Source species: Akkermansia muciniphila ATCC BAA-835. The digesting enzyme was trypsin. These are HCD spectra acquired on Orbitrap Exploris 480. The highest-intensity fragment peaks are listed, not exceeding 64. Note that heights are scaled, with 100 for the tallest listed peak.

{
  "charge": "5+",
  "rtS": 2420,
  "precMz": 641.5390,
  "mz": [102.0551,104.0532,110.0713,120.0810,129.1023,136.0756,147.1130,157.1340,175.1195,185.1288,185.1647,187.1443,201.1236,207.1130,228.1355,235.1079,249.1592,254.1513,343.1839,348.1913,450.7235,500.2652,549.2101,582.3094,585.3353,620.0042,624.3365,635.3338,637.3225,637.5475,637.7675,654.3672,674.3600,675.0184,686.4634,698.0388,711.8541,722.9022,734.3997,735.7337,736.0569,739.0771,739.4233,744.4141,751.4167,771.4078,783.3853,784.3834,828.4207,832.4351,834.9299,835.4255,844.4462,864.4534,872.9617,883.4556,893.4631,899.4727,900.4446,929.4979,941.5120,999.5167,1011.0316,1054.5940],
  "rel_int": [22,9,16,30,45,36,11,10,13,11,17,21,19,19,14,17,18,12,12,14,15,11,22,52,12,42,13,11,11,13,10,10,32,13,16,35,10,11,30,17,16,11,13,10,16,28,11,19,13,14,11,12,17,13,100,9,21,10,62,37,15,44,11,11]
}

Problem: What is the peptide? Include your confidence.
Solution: VRLTN(+0.98)GEEVIAYIGGEGHNLQEHSIVLVR
Est. probability: 85%

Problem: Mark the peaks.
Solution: 872.96: y16 2+, 900.44: b8, 582.31: y16 3+, 999.52: b9, 620.00: y17 3+, 929.50: y17 2+, 136.08: immonium Y, 698.04: y19 3+, 674.36: y18 3+, 120.08: b2-NH3 2+, 771.41: b7, 102.06: immonium E, 201.12: int(SI), 207.11: int(AY-CO), 735.73: y20 3+, 235.11: int(AY), 844.45: y15 2+, 751.42: y13 2+, 110.07: immonium H, 686.46: y6, 450.72: b8 2+, 228.14: int(NL), 348.19: int(IAY), 624.34: b6-H2O, 864.45: y16-NH3 2+, 175.12: y1, 585.34: b5, 722.90: y12 2+, 185.13: int(IA), 500.27: b9 2+, 1011.03: y18 2+, 157.13: int(IA-CO), 654.37: y11 2+